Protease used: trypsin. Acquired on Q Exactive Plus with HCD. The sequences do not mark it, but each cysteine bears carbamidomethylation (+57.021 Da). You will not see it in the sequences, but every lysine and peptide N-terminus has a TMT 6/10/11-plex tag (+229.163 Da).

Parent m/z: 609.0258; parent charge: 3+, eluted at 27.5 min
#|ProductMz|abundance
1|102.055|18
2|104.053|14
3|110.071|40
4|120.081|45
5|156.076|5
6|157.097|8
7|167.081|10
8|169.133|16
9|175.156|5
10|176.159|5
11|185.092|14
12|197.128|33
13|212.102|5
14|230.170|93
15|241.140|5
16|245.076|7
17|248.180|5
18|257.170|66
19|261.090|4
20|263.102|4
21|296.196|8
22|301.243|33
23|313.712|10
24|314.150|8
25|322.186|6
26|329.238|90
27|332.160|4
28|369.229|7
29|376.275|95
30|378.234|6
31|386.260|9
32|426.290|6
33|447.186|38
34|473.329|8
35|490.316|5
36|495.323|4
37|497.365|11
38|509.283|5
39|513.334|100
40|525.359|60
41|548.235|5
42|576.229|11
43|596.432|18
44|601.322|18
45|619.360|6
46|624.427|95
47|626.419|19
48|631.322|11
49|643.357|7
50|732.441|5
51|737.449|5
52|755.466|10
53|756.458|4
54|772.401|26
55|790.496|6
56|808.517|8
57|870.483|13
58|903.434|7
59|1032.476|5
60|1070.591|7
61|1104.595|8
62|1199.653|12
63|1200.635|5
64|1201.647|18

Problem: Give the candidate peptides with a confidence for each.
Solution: VPVVPSFDEIHK
Confidence: almost certain, 99%

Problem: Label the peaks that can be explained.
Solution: 102.055 -> imm. E, 110.071 -> imm. H, 120.081 -> imm. F, 157.097 -> int(PS-CO), 167.081 -> int(PS-H2O), 169.133 -> int(PV-CO), 185.092 -> int(PS), 197.128 -> int(PV), 230.170 -> intact tag, 245.076 -> int(DE), 257.170 -> y2++, 263.102 -> int(FD), 296.196 -> int(PVV), 301.243 -> a1, 313.712 -> y3++, 314.150 -> int(PSF-H2O), 329.238 -> b1, 332.160 -> int(PSF), 369.229 -> y4-H2O++, 376.275 -> y1, 378.234 -> y4++, 426.290 -> b2, 447.186 -> int(PSFD), 495.323 -> y2-H2O, 497.365 -> a3, 509.283 -> y6++, 513.334 -> y2, 525.359 -> b3, 576.229 -> int(PSFDE), 596.432 -> a4, 601.322 -> y8++, 624.427 -> b4, 626.419 -> y3, 737.449 -> y4-H2O, 755.466 -> y4, 790.496 -> b6-H2O, 808.517 -> b6, 870.483 -> y5, 1070.591 -> b8, 1104.595 -> y7, 1199.653 -> b9, 1201.647 -> y8

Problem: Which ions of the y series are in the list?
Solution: y1, y2, y3, y4, y5, y6, y7 and y8.